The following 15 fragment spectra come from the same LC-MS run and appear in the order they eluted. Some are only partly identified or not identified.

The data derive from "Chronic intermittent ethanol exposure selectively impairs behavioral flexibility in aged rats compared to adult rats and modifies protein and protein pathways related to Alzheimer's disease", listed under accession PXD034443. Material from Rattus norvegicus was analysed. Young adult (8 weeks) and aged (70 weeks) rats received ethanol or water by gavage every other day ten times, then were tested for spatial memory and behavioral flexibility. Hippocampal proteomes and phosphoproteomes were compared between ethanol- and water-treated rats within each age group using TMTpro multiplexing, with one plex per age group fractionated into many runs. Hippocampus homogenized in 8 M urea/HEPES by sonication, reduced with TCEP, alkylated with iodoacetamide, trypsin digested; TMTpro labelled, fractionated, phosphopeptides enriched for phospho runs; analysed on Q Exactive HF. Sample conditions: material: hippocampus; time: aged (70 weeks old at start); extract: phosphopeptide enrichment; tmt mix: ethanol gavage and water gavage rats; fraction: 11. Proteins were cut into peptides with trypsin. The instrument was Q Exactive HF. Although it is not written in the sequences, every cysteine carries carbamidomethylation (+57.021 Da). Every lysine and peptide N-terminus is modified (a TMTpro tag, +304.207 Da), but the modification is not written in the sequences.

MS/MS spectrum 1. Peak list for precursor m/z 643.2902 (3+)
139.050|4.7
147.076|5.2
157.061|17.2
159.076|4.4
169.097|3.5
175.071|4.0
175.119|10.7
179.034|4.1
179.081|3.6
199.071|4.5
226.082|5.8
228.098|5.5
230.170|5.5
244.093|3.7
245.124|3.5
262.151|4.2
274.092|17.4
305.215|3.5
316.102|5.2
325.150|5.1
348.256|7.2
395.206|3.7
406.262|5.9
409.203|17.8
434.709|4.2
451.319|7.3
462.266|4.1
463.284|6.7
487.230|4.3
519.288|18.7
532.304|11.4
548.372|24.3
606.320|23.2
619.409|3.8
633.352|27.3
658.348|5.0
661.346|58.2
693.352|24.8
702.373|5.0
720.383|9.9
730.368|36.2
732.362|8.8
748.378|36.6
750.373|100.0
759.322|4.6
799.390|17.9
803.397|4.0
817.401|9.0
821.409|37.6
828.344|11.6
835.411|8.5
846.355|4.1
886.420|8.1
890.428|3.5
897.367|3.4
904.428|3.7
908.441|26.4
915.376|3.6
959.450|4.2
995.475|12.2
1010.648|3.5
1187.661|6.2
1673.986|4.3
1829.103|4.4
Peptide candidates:
* TGS[Phospho]ESSSSAGSSGSLSR (prob. 99%)
Explained intensity: 62%
Explained peaks:
y8 750.373
b4-H3PO4 661.346
y9 821.409
b5-H3PO4 748.378
y10 908.441
y7 693.352
y6 606.320
y5 519.288
internal SS-H2O 157.061
y11 995.475
b5-H2O 828.344
b3-H3PO4 532.304
y1 175.119
y8-H2O 732.362
b6-H3PO4 835.411
b2 463.284
b1 406.262
internal SS-CO 147.076
b4 759.322
internal SA 159.076
y2 262.151
y4 462.266
b5 846.355
y9-H2O 803.397
internal SS 175.071
b6-H2O 915.376
whole tag 305.215
y2-NH3 245.124
y10-H2O 890.428

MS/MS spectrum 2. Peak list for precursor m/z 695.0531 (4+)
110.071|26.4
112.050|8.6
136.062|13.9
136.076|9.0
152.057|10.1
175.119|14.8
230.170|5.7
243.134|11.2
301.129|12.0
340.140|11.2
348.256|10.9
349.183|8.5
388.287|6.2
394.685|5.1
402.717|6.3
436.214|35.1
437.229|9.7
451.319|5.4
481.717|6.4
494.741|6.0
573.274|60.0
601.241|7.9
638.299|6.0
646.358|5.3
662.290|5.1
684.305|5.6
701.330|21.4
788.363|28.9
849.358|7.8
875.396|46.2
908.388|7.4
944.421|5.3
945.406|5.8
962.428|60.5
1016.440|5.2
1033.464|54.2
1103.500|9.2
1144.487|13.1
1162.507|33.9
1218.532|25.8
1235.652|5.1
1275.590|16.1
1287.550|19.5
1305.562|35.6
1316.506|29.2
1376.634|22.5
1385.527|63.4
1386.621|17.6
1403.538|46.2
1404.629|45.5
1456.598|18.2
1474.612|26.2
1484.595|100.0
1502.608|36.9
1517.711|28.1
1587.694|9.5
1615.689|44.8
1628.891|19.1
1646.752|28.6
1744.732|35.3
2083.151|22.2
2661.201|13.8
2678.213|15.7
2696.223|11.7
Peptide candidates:
* GGDRNS[Phospho]DDDSVLEASSSQHSSSR (prob. 99%)
Explained intensity: 79%
Explained peaks:
b11-H2O 1484.595
b10-H2O 1385.527
y9 962.428
y5 573.274
y10 1033.464
b10 1403.538
y8 875.396
b11-H3PO4 1404.629
b12 1615.689
b11 1502.608
b10-H3PO4 1305.562
b13 1744.732
y4 436.214
y11 1162.507
b9 1316.506
y7 788.363
b13-H3PO4 1646.752
b12-H3PO4 1517.711
imm H 110.071
a11 1474.612
b9-H3PO4 1218.532
y6 701.330
y12 1275.590
y1 175.119
y11-H2O 1144.487
internal LE 243.134
b6-H3PO4++ 437.229
a12 1587.694
b8-H3PO4 1103.500
y3 349.183
b8++ 601.241
b14++ 908.388
y9++ 481.717
b5++ 402.717
y12++ 638.299
b7-H3PO4++ 494.741
y9-NH3 945.406
y6-NH3 684.305
y9-H2O 944.421
y10-NH3 1016.440
y7++ 394.685

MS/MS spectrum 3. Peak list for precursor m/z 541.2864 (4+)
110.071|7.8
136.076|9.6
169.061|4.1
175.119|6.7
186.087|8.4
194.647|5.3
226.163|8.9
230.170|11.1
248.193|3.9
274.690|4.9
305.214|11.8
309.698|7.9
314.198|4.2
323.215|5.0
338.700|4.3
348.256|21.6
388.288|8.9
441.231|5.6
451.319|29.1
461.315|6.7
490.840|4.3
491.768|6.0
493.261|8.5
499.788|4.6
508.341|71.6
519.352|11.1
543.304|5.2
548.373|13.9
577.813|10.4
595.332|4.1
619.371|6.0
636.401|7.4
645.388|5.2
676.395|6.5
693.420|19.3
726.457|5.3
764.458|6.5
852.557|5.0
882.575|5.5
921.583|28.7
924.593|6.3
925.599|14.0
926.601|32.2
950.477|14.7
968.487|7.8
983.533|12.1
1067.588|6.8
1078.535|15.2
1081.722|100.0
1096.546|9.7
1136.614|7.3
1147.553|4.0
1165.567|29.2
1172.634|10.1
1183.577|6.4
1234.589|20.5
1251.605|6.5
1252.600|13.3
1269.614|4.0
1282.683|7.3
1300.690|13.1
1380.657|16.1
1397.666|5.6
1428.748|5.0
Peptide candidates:
* RPS[Phospho]VGSQSSQAGQGK (prob. 99%)
Explained intensity: 45%
Explained peaks:
y2 508.341
b8-H2O 1165.567
y1 451.319
y4 693.420
b10-H2O 1380.657
b7-H2O 1078.535
b6-H2O 950.477
b9-H2O 1252.600
b10-H3PO4 1300.690
whole tag 305.214
b9-H3PO4 1172.634
b7 1096.546
y1++ 226.163
internal GQ 186.087
b6 968.487
y3 636.401
b1 461.315
y4-NH3 676.395
y5 764.458
b8 1183.577
y3-NH3 619.371
b5++ 441.231
b4-H3PO4 726.457
b8-H3PO4++ 543.304
b12-H3PO4 1428.748
b7-H3PO4++ 499.788
y4-NH3++ 338.700
b3-H3PO4++ 314.198

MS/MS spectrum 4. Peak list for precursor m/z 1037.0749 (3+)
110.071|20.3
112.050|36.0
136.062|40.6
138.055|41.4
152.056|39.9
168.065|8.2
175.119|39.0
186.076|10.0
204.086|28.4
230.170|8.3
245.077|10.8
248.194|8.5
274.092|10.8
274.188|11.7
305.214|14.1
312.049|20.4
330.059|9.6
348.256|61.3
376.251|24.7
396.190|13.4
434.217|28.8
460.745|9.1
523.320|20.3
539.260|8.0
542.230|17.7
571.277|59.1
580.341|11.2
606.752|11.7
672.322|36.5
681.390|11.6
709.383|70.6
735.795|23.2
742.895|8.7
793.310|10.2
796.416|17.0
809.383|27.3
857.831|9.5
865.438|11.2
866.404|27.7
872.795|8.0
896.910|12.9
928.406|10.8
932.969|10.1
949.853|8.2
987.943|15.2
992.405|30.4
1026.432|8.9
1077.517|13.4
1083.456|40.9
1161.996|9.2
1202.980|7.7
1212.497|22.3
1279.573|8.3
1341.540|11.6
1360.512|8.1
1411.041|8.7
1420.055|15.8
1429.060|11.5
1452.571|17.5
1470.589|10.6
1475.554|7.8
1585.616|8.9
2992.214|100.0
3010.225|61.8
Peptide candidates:
* AFGESSTES[Phospho]DEDEEEGCGHTHCVR (prob. 45%)
* AFGESS[Phospho]TESDEDEEEGCGHTHCVR (prob. 40%)
* AFGESST[Phospho]ESDEDEEEGCGHTHCVR (prob. 10%)
Explained peaks, taking the likeliest candidate:
b4 709.383
a1 348.256
y4 571.277
y9 1083.456
y1 175.119
y5 672.322
y3 434.217
y7 866.404
y6 809.383
b1 376.251
y12++ 735.795
y10 1212.497
b2 523.320
imm H 110.071
y9++ 542.230
y12-H2O 1452.571
b5 796.416
whole tag 305.214
y6-H2O++ 396.190
y10++ 606.752
y2 274.188
y11 1341.540
a4 681.390
b6-H2O 865.438
b3 580.341
internal DE 245.077
y12 1470.589
y13++ 793.310
y14++ 857.831
y8 1026.432
y13 1585.616
y16-H3PO4++ 949.853

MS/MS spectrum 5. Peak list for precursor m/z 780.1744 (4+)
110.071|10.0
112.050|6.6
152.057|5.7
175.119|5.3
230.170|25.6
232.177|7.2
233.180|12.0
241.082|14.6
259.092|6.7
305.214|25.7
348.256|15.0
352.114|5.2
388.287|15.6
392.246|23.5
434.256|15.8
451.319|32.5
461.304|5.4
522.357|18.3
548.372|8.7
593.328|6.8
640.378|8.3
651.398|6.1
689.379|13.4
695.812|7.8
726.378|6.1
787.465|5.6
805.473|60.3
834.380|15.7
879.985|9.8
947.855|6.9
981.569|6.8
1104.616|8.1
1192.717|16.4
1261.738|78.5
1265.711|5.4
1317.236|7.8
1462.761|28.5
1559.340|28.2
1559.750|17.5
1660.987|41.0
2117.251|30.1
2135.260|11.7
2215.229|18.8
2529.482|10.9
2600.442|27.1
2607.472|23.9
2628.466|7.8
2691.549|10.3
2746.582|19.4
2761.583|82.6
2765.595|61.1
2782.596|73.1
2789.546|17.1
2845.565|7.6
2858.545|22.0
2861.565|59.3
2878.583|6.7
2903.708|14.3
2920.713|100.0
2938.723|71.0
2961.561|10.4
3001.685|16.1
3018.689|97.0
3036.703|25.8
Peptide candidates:
* SPAEAKS[Phospho]PASVKS[Phospho]PGEAK (prob. 80%)
* SPAEAKS[Phospho]PAS[Phospho]VKSPGEAK (prob. 10%)
* another sequence or form (prob. 10%)
Explained peaks, taking the likeliest candidate:
b7-H3PO4 1261.738
y5 805.473
y11-H3PO4 1660.987
y1 451.319
p++ 1559.340
whole tag 305.214
b1 392.246
b13-H3PO4 2215.229
y2 522.357
b6 1192.717
b4 689.379
y11++ 879.985
y17-H3PO4 2628.466
y3 651.398
y5-H2O 787.465
a2 461.304

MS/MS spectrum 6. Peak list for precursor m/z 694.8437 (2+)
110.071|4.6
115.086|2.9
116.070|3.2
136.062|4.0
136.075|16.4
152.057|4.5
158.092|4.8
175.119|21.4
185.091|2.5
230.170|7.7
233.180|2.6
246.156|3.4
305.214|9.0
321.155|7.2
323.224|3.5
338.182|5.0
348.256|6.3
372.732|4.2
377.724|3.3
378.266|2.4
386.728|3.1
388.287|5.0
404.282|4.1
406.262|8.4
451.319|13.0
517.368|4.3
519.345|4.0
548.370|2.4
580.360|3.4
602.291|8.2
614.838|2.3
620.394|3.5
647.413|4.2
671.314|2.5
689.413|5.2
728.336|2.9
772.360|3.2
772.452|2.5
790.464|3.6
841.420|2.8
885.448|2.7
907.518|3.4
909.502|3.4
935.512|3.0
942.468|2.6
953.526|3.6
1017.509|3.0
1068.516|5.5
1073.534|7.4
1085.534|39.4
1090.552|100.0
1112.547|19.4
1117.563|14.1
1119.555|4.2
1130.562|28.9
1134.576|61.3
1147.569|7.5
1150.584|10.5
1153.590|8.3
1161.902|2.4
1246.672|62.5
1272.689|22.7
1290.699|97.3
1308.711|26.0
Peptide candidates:
* TITS[Phospho]TYYR (prob. 90%)
Explained intensity: 15%
Explained peaks:
y1 175.119
imm Y 136.075
whole tag 305.214
b1 406.262
y4 602.291
y2-NH3 321.155
b4-H3PO4 689.413
y2 338.182
y1-NH3 158.092
b2 519.345
b5-H3PO4 790.464
b6-H3PO4 953.526
b3 620.394
y6-H3PO4 772.360
y7-H3PO4 885.448
y5-H3PO4 671.314
a1 378.266

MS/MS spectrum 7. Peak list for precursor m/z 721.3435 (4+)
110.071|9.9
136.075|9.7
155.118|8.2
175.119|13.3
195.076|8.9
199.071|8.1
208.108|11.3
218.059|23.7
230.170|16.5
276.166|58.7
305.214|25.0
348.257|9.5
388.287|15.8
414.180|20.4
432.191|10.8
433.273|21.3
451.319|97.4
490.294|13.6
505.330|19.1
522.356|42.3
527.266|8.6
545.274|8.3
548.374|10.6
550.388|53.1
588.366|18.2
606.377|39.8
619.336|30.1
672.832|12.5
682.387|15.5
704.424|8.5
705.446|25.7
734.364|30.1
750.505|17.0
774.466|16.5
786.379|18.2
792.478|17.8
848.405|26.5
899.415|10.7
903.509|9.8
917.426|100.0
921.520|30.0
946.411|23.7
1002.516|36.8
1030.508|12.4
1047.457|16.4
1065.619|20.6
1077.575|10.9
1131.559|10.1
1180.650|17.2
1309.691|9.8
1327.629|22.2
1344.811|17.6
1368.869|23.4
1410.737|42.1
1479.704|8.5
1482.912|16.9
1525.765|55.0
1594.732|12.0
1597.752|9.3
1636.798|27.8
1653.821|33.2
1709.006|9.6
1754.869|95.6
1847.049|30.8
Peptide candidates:
* QGEDNS[Phospho]ITQDTEDLEKDTR (prob. 98%)
Explained intensity: 42%
Explained peaks:
b6-H3PO4 917.426
y12 1754.869
y2 276.166
y10 1525.765
y9 1410.737
y11 1653.821
b3 619.336
b4 734.364
y11-NH3 1636.798
b5 848.405
whole tag 305.214
b1 433.273
y6 1065.619
y7 1180.650
b2 490.294
y1 175.119
b7-H3PO4 1030.508
b8-H3PO4 1131.559
y8 1309.691

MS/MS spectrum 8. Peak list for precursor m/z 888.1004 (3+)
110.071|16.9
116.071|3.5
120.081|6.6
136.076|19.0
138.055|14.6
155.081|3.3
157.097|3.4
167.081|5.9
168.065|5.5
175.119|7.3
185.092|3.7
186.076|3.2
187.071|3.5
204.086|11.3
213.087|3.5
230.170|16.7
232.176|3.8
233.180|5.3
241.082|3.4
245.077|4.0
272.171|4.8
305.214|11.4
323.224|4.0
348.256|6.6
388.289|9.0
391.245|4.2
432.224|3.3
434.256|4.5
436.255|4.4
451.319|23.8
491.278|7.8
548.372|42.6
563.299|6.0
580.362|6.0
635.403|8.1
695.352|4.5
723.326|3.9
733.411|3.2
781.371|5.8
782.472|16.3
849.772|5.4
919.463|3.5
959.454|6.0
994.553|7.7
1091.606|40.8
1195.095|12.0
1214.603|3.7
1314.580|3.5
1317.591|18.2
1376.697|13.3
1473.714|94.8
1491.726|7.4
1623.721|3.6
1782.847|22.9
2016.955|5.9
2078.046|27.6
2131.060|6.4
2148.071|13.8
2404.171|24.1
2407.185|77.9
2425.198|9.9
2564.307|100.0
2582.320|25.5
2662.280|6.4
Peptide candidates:
* EECPRPMSIS[Phospho]PPDFSPK (prob. 80%)
* EECPRPMS[Phospho]ISPPDFSPK (prob. 20%)
Explained peaks, taking the likeliest candidate:
b10-H3PO4 1473.714
y2 548.372
y7 1091.606
y1 451.319
b13-H3PO4 1782.847
y4 782.472
whole tag 305.214
y3 635.403
y6 994.553
imm F 120.081
y16-H3PO4 2131.060
p 2662.280
b5-NH3 959.454
b2 563.299
b15-H3PO4 2016.955
b1 434.256
b3 723.326

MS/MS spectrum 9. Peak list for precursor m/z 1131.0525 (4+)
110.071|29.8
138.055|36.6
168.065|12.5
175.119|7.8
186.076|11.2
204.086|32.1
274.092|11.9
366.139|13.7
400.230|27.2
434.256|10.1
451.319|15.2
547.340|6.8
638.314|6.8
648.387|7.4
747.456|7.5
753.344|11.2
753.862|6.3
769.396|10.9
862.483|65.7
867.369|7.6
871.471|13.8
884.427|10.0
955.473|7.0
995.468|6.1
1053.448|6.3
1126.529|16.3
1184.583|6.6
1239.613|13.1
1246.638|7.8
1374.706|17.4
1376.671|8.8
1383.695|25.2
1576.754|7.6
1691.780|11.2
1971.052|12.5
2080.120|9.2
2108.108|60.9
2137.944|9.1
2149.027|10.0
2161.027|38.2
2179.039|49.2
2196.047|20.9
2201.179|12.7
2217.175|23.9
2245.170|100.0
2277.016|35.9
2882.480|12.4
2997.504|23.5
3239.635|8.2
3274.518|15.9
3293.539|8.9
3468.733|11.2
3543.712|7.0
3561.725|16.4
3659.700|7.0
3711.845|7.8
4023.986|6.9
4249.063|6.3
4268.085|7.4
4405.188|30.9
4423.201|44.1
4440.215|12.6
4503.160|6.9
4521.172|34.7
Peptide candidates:
* ELTVDPTAAGDVRPIMHHPPSQIDDLETQWGVGSS[Phospho]PQR (prob. 70%)
* ELTVDPTAAGDVRPIMHHPPSQIDDLETQWGVGS[Phospho]SPQR (prob. 20%)
Explained peaks, taking the likeliest candidate:
b18 2245.170
b5 862.483
b17 2108.108
y20-H3PO4 2179.039
y20 2277.016
p 4521.172
imm H 110.071
y3 400.230
a18 2217.175
b25 2997.504
b11 1374.706
y33-H3PO4 3561.725
b16 1971.052
b24 2882.480
b29 3468.733
y8-H3PO4 769.396
b1 434.256
a17 2080.120
b27 3239.635
y1 175.119
b31 3711.845
y8 867.369
b4 747.456
b3 648.387
y9-H3PO4 955.473
y33 3659.700
b35-H3PO4 4023.986
internal PPSQID 638.314
b2 547.340
y11-H3PO4 1184.583
b37-H3PO4 4249.063
y9 1053.448

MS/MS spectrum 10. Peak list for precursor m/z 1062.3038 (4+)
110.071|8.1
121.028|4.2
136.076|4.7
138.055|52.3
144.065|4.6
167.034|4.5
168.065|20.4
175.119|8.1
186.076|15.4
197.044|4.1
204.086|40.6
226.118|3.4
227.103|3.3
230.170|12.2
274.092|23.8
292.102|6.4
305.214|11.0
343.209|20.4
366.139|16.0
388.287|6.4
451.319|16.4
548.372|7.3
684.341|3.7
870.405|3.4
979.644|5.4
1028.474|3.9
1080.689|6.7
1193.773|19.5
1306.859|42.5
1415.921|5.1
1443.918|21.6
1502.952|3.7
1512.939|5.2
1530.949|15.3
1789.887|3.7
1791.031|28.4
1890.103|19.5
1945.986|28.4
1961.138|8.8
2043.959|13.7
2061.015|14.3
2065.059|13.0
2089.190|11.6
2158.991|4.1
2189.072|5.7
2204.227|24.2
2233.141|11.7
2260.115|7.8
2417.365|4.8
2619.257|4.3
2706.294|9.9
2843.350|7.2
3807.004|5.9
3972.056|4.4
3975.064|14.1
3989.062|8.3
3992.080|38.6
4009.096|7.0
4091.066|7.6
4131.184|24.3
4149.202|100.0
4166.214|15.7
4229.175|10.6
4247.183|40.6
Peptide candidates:
* KLETLLHSMEVAQNGVAKEEGTGESAGGS[Phospho]PAR (prob. 75%)
* KLETLLHSMEVAQNGVAKEEGTGES[Phospho]AGGSPAR (prob. 25%)
Explained peaks, taking the likeliest candidate:
b6 1306.859
b10 1791.031
y18-H3PO4 1945.986
b7 1443.918
y3 343.209
b5 1193.773
b11 1890.103
b8 1530.949
y18 2043.959
b13 2089.190
whole tag 305.214
b12 1961.138
imm H 110.071
y1 175.119
b4 1080.689
b3 979.644
b8-H2O 1512.939
a7 1415.921
y12-H3PO4 1028.474
y16-H3PO4 1789.887
y8-H3PO4 684.341
a8 1502.952
y10-H3PO4 870.405

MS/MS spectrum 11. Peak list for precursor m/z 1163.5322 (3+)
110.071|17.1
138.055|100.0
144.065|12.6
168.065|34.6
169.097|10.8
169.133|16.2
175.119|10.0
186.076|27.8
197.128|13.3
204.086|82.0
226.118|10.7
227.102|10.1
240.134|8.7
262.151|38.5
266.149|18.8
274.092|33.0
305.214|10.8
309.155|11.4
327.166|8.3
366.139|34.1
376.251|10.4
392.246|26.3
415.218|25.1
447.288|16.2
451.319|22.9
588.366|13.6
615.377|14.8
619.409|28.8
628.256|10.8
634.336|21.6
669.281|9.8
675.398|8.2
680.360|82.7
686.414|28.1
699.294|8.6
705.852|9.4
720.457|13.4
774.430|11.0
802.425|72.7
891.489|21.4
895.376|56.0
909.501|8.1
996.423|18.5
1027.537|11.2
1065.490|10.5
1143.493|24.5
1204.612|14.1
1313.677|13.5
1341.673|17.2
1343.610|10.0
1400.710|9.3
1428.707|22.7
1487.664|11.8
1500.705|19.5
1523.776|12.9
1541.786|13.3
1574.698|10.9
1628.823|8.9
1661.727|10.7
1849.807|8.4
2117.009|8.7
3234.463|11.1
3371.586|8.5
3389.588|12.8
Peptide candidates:
* SPVSFS[Phospho]PTDHSLSTSSGSSIFTPEYEDSR (prob. 55%)
* SPVSFSPT[Phospho]DHSLSTSSGSSIFTPEYEDSR (prob. 40%)
* SPVSFSPTDHS[Phospho]LSTSSGSSIFTPEYEDSR (prob. 5%)
Explained peaks, taking the likeliest candidate:
y7 895.376
y2 262.151
b1 392.246
y9 1143.493
b11-H3PO4 1428.707
b6-H3PO4 891.489
y8 996.423
b10-H3PO4 1341.673
imm H 110.071
b9-H3PO4 1204.612
b3 588.366
b12-H3PO4 1541.786
y13 1487.664
y14 1574.698
whole tag 305.214
y15 1661.727
y1 175.119
y11 1343.610
y5 669.281
b13-H3PO4 1628.823
y17 1849.807
b4 675.398

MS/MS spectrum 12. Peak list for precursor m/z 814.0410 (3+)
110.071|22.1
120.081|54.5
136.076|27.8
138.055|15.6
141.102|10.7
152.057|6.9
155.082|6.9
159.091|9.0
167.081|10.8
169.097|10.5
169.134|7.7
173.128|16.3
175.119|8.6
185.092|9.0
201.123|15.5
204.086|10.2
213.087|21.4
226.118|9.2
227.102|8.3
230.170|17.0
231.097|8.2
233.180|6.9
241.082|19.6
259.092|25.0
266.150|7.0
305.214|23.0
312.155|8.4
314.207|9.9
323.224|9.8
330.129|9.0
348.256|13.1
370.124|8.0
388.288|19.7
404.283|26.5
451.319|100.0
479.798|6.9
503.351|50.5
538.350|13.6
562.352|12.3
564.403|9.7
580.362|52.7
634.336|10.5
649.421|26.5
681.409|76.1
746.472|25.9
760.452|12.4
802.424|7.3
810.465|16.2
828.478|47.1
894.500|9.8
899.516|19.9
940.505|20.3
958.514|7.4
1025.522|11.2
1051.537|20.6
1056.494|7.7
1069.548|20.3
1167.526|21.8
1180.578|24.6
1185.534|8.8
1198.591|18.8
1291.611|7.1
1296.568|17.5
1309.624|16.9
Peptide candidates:
* VVSS[Phospho]TS[Phospho]EEEEAFTEK (prob. 55%)
* VVS[Phospho]STS[Phospho]EEEEAFTEK (prob. 25%)
* VVSST[Phospho]S[Phospho]EEEEAFTEK (prob. 15%)
Explained peaks, taking the likeliest candidate:
y1 451.319
y3 681.409
imm F 120.081
y2 580.362
b2 503.351
y4 828.478
b1 404.283
internal EE 259.092
whole tag 305.214
internal TE-H2O 213.087
y5 899.516
internal EE-H2O 241.082
y4-H2O 810.465
b5-H3PO4 760.452
y2-H2O 562.352
internal EEA 330.129
b8-H3PO4 1185.534
internal TE 231.097
b7-H3PO4 1056.494

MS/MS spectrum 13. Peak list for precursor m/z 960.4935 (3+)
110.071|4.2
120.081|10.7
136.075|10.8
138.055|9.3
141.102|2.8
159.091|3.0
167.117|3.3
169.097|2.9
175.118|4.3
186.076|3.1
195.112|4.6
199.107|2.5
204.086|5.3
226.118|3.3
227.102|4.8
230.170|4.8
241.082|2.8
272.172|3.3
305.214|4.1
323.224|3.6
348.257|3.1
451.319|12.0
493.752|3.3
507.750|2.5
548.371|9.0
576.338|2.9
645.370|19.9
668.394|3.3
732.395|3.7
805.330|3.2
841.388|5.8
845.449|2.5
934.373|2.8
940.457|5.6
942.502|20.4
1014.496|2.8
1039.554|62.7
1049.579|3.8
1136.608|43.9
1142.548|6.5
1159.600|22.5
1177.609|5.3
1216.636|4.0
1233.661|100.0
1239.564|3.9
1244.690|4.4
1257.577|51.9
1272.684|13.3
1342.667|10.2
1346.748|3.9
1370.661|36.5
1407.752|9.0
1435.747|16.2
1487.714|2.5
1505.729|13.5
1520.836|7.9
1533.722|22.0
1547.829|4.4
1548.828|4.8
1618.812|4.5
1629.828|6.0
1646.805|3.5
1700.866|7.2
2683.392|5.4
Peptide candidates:
* RDSS[Phospho]ALQDLYIPPPPAEPYIPR (prob. 60%)
* RDS[Phospho]SALQDLYIPPPPAEPYIPR (prob. 40%)
Explained peaks, taking the likeliest candidate:
y11 1233.661
y9 1039.554
b8 1257.577
y10 1136.608
b9 1370.661
b8-H3PO4 1159.600
b10 1533.722
y8 942.502
y5 645.370
b10-H3PO4 1435.747
a10 1505.729
b9-H3PO4 1272.684
imm Y 136.075
a9 1342.667
b7 1142.548
b11-H3PO4 1548.828
internal EP 227.102
internal PP 195.112
a11 1618.812
y1 175.118
whole tag 305.214
y11-NH3 1216.636
y12 1346.748
b8-H2O 1239.564
b4-H3PO4 732.395
b11 1646.805
y2 272.172
internal PP-CO 167.117
b2 576.338
internal PA 169.097
internal PA-CO 141.102
b6 1014.496
internal EP-CO 199.107
y7 845.449
b6++ 507.750

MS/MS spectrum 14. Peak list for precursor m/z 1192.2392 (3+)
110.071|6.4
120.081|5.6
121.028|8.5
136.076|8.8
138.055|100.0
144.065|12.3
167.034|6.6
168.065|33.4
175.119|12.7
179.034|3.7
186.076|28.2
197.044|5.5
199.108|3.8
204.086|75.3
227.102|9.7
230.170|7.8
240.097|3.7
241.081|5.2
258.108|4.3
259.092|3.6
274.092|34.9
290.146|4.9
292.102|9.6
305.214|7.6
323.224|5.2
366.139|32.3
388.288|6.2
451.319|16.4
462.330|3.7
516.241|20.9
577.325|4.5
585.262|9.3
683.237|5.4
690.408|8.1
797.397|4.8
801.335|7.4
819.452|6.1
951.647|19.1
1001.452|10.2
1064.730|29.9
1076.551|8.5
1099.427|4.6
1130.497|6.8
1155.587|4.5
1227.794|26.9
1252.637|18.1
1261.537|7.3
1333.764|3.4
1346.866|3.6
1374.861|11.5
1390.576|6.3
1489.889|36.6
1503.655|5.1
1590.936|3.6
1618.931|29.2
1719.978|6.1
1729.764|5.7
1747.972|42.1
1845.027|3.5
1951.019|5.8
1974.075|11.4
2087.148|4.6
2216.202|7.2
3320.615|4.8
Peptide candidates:
* KTILYFDEEPELEMESLTDS[Phospho]PEDR (prob. 99%)
Explained intensity: 41%
Explained peaks:
b9 1747.972
b7 1489.889
b4 1064.730
b8 1618.931
b5 1227.794
y4 516.241
b3 951.647
y1 175.119
b6 1374.861
b11 1974.075
y9-H3PO4 1001.452
y5-H3PO4 585.262
imm Y 136.076
whole tag 305.214
y11-H3PO4 1261.537
b13 2216.202
y10-H3PO4 1130.497
y12-H3PO4 1390.576
a9 1719.978
y15-H3PO4 1729.764
imm F 120.081
y5 683.237
y13-H3PO4 1503.655
y2 290.146
y9 1099.427
b12 2087.148
a6 1346.866
a8 1590.936
b10 1845.027

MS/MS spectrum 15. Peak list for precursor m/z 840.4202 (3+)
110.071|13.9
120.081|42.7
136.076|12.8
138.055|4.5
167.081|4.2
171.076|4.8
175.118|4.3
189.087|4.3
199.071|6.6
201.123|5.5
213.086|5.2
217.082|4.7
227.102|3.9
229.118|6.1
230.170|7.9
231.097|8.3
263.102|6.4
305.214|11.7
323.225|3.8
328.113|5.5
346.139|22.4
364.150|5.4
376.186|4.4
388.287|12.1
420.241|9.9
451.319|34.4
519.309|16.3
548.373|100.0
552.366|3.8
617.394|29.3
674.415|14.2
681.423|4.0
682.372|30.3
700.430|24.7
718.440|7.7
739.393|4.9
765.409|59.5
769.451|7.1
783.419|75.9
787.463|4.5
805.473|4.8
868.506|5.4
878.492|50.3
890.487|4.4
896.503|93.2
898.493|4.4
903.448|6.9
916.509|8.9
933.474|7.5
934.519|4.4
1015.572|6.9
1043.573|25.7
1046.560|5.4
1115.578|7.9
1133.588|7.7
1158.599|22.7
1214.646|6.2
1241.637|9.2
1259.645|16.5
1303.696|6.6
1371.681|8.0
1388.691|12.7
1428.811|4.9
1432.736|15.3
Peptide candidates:
* DVYTIFDTEVESTS[Phospho]PK (prob. 95%)
Explained intensity: 79%
Explained peaks:
y2 548.373
b5 896.503
b4 783.419
b4-H2O 765.409
b5-H2O 878.492
imm F 120.081
y1 451.319
b3 682.372
y3-H3PO4 617.394
b6 1043.573
b7 1158.599
internal FDT-H2O 346.139
b8 1259.645
b2 519.309
imm Y 136.076
b9 1388.691
whole tag 305.214
b1 420.241
b8-H2O 1241.637
internal TE 231.097
y4-H3PO4 718.440
a6 1015.572
y5 903.448
internal DT-H2O 199.071
internal FD 263.102
internal EV 229.118
internal EV-CO 201.123
internal FDT 364.150
a5 868.506
internal TE-H2O 213.086
y5-H3PO4 805.473
internal ST-H2O 171.076
internal DT 217.082
y6-H3PO4 934.519
internal IFD 376.186
internal ST 189.087